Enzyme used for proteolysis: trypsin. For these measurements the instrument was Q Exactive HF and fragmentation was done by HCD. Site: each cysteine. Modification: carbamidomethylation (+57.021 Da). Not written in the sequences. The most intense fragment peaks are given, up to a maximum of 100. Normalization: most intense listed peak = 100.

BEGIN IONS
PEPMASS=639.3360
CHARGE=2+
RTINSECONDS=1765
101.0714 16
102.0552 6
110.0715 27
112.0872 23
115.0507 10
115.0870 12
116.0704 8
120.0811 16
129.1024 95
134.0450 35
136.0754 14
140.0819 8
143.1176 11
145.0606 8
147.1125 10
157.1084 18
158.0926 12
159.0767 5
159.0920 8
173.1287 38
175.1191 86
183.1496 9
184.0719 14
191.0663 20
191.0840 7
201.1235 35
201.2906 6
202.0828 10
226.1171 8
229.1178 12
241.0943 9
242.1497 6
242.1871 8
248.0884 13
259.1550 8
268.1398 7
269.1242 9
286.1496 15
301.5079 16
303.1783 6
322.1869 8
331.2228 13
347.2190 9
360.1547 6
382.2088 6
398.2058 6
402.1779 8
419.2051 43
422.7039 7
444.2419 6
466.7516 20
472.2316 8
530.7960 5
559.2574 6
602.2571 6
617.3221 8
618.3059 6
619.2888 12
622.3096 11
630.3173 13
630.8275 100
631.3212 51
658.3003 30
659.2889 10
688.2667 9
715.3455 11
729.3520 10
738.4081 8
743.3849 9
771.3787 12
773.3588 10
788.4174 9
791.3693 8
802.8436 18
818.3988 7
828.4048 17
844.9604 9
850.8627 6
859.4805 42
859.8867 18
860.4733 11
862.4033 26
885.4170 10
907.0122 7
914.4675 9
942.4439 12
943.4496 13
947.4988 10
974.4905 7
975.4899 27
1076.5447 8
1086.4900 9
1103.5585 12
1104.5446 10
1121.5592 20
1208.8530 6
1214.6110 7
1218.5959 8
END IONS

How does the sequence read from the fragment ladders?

The precursor ion (m/z 639.3360, charge 2+) has a neutral mass of 1276.657 Da.

Here is the y series, read from the C-terminus and starting from water plus a proton (19.018):
y1 175.1191: +156.1013 = R
y2 303.1783: +128.0592 = Q
y 974.4905: +671.3122 = a gap, not read here
y 1121.5592: +147.0687 = F
The last y ion falls 156.11 short of MH+, which corresponds to R

Starting from a proton (1.007), the b series reads from the N-terminus:
b 419.2051: +418.1978 = a gap, not read here
b 619.2888: +200.0837 = maybe A + E; order not shown
b 791.3693: +172.0805 = maybe A + T; order not shown
b 862.4033: +71.0340 = A
b 975.4899: +113.0866 = L/I
b 1103.5585: +128.0686 = Q
Last b ion to MH+ minus water: 156.10 = R

Given the precursor mass, the b ion at 419.2051 and the y ion at 974.4905 break bonds that are 115.02 apart: D

These steps get as far as RFD{200.0837}{172.0805}ALQR, leaving the gaps open. Read L as L or I.

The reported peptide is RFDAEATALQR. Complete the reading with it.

The gap of 200.0837 is AE, calculated 200.080.
The gap of 172.0805 is AT, calculated 172.085.
Calculated mass 1276.652 Da; observed 1276.657 Da.

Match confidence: 0.99
Assigned peaks: 630.8275 = prec-NH3(2+), 175.1191 = y(1), 419.2051 = b(3), 975.4899 = b(9), 862.4033 = b(8), 112.0872 = imm. R-NH3, 1121.5592 = y(10), 157.1084 = y(1)-H2O, 120.0811 = imm. F, 101.0714 = imm. Q, 286.1496 = y(2)-NH3, 619.2888 = b(5), 1103.5585 = b(10), 158.0926 = y(1)-NH3, 947.4988 = a(9), 773.3588 = b(7)-H2O, 472.2316 = b(4)-H2O, 791.3693 = b(7), 402.1779 = b(3)-NH3, 974.4905 = y(9), 422.7039 = b(8)-H2O(2+), 102.0552 = imm. E, 303.1783 = y(2), 602.2571 = b(5)-NH3
Apparently also in the isolation window: RWEGELGGGSGGD [z=2] - 134.0450 = y(1), 191.0663 = y(2), 248.0884 = y(3), 771.3787 = b(6), 828.4048 = b(7), 885.4170 = b(8), 942.4439 = b(9), 1086.4900 = b(11)